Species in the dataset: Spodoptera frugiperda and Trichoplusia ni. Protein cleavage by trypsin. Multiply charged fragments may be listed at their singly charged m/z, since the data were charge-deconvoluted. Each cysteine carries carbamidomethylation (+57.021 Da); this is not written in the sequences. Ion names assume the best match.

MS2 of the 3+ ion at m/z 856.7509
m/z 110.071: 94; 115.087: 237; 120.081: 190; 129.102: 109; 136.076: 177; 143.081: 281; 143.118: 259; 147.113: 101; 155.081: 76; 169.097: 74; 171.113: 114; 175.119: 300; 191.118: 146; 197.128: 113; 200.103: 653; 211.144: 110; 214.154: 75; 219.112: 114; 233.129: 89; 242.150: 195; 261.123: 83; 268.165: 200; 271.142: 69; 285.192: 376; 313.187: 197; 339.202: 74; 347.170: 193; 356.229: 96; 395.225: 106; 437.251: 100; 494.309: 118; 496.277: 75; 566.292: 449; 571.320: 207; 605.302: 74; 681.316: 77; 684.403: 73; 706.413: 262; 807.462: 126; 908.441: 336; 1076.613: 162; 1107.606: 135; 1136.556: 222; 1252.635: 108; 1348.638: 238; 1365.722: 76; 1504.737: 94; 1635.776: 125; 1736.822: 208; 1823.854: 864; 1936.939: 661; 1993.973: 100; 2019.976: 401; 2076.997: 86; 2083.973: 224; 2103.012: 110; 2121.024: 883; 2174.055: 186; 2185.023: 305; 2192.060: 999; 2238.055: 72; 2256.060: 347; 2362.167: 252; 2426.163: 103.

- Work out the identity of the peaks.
  2192.060 [y19-CH4SO], 2121.024 [y18-CH4SO], 1823.854 [y15], 1936.939 [y16], 200.103 [b3], 566.292 [y4], 2019.976 [y17-CH4SO], 285.192 [a4], 2256.060 [y19], 908.441 [y7], 2185.023 [y18], 175.119 [y1], 143.081 [b2], 143.118 [internal GL-CO], 2362.167 [y21-CH4SO], 1348.638 [y11], 115.087 [a2], 2083.973 [y17], 1136.556 [y9], 1736.822 [y14], 313.187 [b4], 242.150 [internal AGL], 136.076 [imm. Y], 1635.776 [y13], 171.113 [internal GL], 2426.163 [y21], 437.251 [y3], 1504.737 [y12], 681.316 [y5], 2238.055 [y19-H2O]

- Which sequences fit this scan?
  AAGLATM(+15.99)ISTMRPDIDNIDEYVR (prob. 0.98)